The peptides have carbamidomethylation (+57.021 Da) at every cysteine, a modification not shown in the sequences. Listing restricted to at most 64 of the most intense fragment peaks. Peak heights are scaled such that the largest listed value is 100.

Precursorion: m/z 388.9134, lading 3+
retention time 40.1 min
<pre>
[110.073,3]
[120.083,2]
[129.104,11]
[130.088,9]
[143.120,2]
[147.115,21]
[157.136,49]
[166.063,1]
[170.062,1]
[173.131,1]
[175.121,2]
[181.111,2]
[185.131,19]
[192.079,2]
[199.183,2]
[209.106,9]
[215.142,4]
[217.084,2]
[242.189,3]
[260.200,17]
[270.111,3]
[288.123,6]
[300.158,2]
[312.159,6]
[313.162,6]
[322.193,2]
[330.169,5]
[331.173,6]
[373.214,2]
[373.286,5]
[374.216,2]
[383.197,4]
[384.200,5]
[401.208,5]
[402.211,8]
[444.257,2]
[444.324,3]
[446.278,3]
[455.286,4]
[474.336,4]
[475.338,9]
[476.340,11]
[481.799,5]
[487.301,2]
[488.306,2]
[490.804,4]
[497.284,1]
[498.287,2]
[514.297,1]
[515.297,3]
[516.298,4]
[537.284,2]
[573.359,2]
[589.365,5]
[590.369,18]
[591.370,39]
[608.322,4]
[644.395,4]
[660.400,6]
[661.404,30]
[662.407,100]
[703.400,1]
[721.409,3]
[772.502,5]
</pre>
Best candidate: AIAHTNIALIK, very strong, 99%
Chemical formula: C53H93N15O14
Monoisotopic mass: 1163.7026 Da
Error: +13.5 ppm
Explained intensity: 34%
Backbone bonds with an ion: 8 of 10
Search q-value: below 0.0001
Precursor neutral mass: 1163.718 Da
What each peak is: y1 (147.115), y2 (260.200), y3 (373.286), y4 (444.324), y7 (772.502), y8^2 (455.286), y9^2 (490.804), b2 (185.131), b6 (608.322), b7 (721.409), y1-18 (129.104), y1-17 (130.088), y2-18 (242.189), y8-18^2 (446.278), y9-18^2 (481.799), b7-18 (703.400), a2 (157.136), internal IAH (322.193), immonium H (110.073)

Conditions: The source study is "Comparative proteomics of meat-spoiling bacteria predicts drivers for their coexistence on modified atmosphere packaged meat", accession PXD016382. Conditions of this sample: material: bacterial cells; medium: meat simulation medium; time: exponential growth phase. Digestion: trypsin. Spectra from Q Exactive HF-X, fragmentation method HCD.